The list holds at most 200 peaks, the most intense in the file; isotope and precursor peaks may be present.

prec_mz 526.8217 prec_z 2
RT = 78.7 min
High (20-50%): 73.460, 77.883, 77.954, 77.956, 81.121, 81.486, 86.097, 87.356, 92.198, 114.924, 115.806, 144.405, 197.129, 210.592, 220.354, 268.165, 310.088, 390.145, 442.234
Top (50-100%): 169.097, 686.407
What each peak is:
686.407,y6
197.129,b2
268.165,b3
86.097,Imm-L/I
Match: VPAVPESLLK - fairly high
Precursor mass error: +1.0 ppm; Share of listed intensity explained: 28%; Bond coverage: 3 of 9; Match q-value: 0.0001; Organism: Sparus aurata; Observed mass: 1051.629 Da

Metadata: Derived from Sparus aurata. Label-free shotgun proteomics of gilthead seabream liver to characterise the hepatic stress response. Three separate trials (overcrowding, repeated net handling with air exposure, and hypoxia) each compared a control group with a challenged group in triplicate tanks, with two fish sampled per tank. Sample details: material: liver; trial: net handling; time: 45 days. The digesting enzyme was trypsin. Mass spectrometer: Q Exactive.